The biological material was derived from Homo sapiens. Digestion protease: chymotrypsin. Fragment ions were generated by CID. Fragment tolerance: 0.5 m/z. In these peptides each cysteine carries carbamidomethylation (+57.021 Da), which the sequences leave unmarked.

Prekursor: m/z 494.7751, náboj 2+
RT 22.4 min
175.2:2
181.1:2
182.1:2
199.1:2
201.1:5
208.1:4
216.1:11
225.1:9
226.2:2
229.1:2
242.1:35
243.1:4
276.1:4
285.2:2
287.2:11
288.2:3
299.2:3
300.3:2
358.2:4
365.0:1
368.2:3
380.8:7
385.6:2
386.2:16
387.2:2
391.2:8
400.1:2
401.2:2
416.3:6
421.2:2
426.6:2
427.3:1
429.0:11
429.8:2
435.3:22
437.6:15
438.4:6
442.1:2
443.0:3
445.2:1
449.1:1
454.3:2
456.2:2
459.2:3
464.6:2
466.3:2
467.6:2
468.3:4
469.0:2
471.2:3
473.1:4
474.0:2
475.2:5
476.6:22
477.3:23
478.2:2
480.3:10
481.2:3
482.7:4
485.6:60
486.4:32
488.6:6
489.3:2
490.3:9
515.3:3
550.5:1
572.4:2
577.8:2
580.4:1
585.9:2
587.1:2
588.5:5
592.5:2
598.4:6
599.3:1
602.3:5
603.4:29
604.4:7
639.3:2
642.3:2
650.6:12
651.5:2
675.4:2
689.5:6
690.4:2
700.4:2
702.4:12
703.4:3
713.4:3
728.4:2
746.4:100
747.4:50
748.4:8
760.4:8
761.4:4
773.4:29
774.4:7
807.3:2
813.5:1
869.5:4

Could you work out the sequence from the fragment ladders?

Precursor m/z 494.7751, charge 2+, neutral mass 987.536 Da.

y ladder, starting at 19.018 for water plus a proton, read from the C-terminus:
y2 276.1: +257.1 = a gap that may be A + W, or C(+57.02) + P, or E + K/Q, or R + T (this step gives no order)
y3 391.2: +115.1 = D
y4 490.3: +99.1 = V
y5 603.4: +113.1 = L/I
y6 702.4: +99.0 = V
y7 773.4: +71.0 = A
From the last y ion up to MH+: 215.1 = a gap that may be K/Q + S, or N + T (this step gives no order)

b series from the N-terminal end, starting value H+ (1.007):
b2 216.1: +215.1 = a gap that may be K/Q + S, or N + T (this step gives no order)
b3 287.2: +71.1 = A
b4 386.2: +99.0 = V
b6 598.4: +212.2 = a gap that may be D + P, or L/I + V (this step gives no order)
b7 713.4: +115.0 = D
b8 869.5: +156.1 = R
From the last b ion to the whole peptide (MH+, less water): 101.0 = T

Partial sequence: [215.1]AVLVDRT. I and L are not distinguished.

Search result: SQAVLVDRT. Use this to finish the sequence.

215.1 Da is SQ, whose residues add up to 215.091.
Calculated mass 987.535 Da; observed 987.536 Da.

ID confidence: firm
Fragment matches: 276.1 is y2+; 391.2 is y3+; 490.3 is y4+; 603.4 is y5+; 702.4 is y6+; 773.4 is y7+; 216.1 is b2+; 287.2 is b3+; 386.2 is b4+; 598.4 is b6+; 713.4 is b7+; 869.5 is b8+; 435.3 is b8++; 368.2 is b4-H2O+; 358.2 is a4+; 485.6 is parent-H2O++; 599.3 is b6+ isotope; 604.4 is y5+ isotope; 703.4 is y6+ isotope; 774.4 is y7+ isotope